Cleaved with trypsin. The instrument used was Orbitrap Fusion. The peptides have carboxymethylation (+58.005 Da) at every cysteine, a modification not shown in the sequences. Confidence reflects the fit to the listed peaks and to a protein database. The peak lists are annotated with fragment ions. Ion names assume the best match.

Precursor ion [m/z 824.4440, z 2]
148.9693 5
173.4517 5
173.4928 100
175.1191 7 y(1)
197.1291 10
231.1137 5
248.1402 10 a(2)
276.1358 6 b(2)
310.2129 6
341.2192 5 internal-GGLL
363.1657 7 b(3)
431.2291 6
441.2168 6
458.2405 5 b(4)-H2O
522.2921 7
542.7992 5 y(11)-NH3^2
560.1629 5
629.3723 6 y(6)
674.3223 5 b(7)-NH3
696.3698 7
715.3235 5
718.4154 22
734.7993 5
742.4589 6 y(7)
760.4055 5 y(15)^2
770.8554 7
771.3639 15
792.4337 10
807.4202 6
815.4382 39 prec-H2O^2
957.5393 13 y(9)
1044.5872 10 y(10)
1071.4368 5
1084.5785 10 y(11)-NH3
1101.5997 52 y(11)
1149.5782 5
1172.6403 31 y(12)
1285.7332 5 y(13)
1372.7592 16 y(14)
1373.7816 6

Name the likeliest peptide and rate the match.
QFSLAGSTNLNGGLLR (0.99)

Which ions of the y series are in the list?
y1, y6, y7, y9, y10, y11, y12, y13, y14 and y15.